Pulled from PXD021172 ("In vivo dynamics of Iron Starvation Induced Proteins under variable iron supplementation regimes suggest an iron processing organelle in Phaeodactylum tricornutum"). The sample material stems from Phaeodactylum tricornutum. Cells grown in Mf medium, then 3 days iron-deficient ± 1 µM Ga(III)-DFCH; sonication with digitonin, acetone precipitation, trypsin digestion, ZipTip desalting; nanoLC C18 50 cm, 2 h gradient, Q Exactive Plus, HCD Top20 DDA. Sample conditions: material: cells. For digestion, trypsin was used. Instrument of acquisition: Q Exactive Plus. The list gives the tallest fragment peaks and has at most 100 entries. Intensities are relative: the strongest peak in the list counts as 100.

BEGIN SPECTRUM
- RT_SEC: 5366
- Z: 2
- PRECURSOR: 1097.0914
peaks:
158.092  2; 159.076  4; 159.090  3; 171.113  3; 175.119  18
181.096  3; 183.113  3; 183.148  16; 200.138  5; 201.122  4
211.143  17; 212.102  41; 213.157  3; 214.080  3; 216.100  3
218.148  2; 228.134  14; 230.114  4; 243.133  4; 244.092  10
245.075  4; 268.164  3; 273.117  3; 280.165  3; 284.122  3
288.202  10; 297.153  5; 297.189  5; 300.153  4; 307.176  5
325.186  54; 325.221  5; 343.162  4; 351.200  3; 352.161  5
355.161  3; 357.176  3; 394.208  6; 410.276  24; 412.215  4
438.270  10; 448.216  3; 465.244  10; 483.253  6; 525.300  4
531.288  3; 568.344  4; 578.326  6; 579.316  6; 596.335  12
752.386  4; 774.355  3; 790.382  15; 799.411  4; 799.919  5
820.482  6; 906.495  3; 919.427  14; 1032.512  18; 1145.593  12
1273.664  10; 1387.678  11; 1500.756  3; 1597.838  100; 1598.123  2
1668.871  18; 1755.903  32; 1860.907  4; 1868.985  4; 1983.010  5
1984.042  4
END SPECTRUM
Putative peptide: LPNISAPLNQLLEC[Carbamidomethyl]VNELR
Confidence: 99%
Molecular formula: C95H161N27O30S
Monoisotopic mass: 2192.1623 Da
Error: +2.7 ppm
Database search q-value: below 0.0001
Taxon: Phaeodactylum tricornutum
Peaks accounted for:
- y13, 1597.838
- b3, 325.186
- int. PN, 212.102
- y15, 1755.903
- a4, 410.276
- y1, 175.119
- y14, 1668.871
- y8, 1032.512
- b2, 211.143
- a2, 183.148
- y6, 790.382
- int. NI, 228.134
- y7, 919.427
- b6, 596.335
- y9, 1145.593
- y11, 1387.678
- int. NE, 244.092
- y2, 288.202
- b4, 438.270
- y10, 1273.664
- int. PNISA, 483.253
- b6-NH3, 579.316
- b6-H2O, 578.326
- y17, 1983.010
- a3, 297.189
- y13++ iso1, 799.919
- int. NI-CO, 200.138
- b3-H2O, 307.176
- int. PNIS, 412.215
- int. LE, 243.133
- y16, 1868.985
- int. IS, 201.122
- y13++, 799.411
- int. VNE, 343.162
- b5, 525.300
- a6, 568.344
- int. SA, 159.076
- y12, 1500.756
- int. NEL, 357.176
- y4, 531.288
- int. IS-H2O, 183.113
- y1-NH3, 158.092